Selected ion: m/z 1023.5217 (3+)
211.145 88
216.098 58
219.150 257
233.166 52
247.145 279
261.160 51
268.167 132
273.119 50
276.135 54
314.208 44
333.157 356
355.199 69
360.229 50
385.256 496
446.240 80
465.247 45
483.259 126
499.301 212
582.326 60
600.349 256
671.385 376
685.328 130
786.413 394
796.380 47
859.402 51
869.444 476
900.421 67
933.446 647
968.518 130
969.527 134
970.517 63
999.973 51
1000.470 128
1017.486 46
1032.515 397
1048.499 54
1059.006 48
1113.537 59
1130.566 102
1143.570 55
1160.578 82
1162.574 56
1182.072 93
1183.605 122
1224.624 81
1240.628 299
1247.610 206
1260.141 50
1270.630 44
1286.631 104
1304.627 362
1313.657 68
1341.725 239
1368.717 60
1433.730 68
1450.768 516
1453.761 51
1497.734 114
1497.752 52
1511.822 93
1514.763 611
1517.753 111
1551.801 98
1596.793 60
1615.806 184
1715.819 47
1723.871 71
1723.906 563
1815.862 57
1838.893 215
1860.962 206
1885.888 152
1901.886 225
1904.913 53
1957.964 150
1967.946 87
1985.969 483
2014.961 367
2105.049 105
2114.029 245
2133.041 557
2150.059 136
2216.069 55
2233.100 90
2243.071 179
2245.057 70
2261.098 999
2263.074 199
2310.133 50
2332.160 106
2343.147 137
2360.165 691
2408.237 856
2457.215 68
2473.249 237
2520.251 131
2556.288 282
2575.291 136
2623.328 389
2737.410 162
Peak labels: 1341.725 = y11, 1511.822 = y13 +GL, 1723.906 = y15 +PD, 1860.962 = y16 +H, 2408.237 = y21, 2623.328 = y23 +SQ, 1368.717 = y24++ +L, 333.157 = b3 +NAF, 446.240 = b4 +L, 1260.141 = y22-NH3++, 1433.730 = y25-NH3++
Likeliest peptide: NAFLSQPSSYIHPDGLPSTYTIILMFR
Chance of being right: 90%
Modifications: none | Formula: C142H214N34O40S | Monoisotopic mass: 3067.5477 Da | Mass error: -1.5 ppm | Share of listed intensity explained: 16% | Bonds covered: 7 of 26 | Protein's organism: Danio rerio | Observed mass: 3067.543 Da | Order not shown by the fragments: N1-F3, S5-Q6, P7-I11, P13-D14, G15-L16, P17-R27

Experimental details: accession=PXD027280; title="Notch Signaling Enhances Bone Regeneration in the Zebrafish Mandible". Material from Danio rerio was analysed. Sample details: material: regenerating mandible tissue. Digest: trypsin. The instrument was Q Exactive HF. Processing: isotope clusters collapsed and converted to charge 1; other peaks left as measured.